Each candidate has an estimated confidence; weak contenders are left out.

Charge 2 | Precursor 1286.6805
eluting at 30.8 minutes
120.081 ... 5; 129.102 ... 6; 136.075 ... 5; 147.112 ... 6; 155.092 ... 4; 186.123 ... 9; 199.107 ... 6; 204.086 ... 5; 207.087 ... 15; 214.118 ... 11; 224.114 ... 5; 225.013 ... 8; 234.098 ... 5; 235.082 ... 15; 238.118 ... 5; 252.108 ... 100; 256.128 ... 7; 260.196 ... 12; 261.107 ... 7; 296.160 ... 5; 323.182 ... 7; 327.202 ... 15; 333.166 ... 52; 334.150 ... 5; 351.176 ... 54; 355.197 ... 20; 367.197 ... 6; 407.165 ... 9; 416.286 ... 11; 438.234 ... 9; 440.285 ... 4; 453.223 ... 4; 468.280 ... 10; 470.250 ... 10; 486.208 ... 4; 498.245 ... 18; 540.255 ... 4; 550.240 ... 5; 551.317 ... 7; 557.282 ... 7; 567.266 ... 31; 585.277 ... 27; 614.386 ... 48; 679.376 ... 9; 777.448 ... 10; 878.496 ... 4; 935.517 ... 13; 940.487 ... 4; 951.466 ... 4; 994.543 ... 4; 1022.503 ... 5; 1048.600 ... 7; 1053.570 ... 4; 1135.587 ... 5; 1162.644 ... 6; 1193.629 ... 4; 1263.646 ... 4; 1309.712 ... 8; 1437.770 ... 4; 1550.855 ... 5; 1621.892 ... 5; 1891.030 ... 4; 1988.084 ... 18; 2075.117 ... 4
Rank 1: HNVFSPPTAALQFNLGTYPTGVIK (99%)
PTMs: none | Calculated monoisotopic mass: 2571.3486 Da | Error: -0.8 ppm | Explained intensity: 86% | Cleavages seen: 18 of 23 | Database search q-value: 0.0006 | Order taken from the database: H1-N2, P7-A9, P19-T20, G21-V22
Assigned peaks: 120.08 is immonium F, 129.10 is y1-H2O, 136.08 is immonium Y, 147.11 is y1, 186.12 is int(NV-CO), 199.11 is int(PT), 214.12 is int(NV), 224.11 is a2, 234.10 is b2-H2O, 235.08 is b2-NH3, 238.12 is int(PTG-H2O), 252.11 is b2, 256.13 is int(PTG), 260.20 is y2, 296.16 is int(PPT), 323.18 is a3, 333.17 is b3-H2O, 334.15 is b3-NH3, 351.18 is b3, 355.20 is int(PTGV), 367.20 is int(PPTA), 416.29 is y4, 438.23 is int(PPTAA), 468.28 is int(PTGVI), 470.25 is a4, 498.25 is b4, 551.32 is int(PPTAAL), 557.28 is a5, 567.27 is b5-H2O, 585.28 is b5, 614.39 is y6, 777.45 is y7, 878.50 is y8, 935.52 is y9, 951.47 is b9, 994.54 is y19++, 1022.50 is b10, 1048.60 is y10, 1135.59 is b11, 1162.64 is y11, 1263.65 is b12, 1309.71 is y12, 1437.77 is y13, 1550.86 is y14, 1621.89 is y15, 1891.03 is y18, 1988.08 is y19, 2075.12 is y20

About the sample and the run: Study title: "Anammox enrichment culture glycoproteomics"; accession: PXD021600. The study's record names Candidatus Kuenenia stuttgartensis and Candidatus Brocadia sapporoensis. Conditions of this sample: material: enrichment culture biomass. The digestion used trypsin. Precursors were fragmented using HCD; instrument: Q Exactive.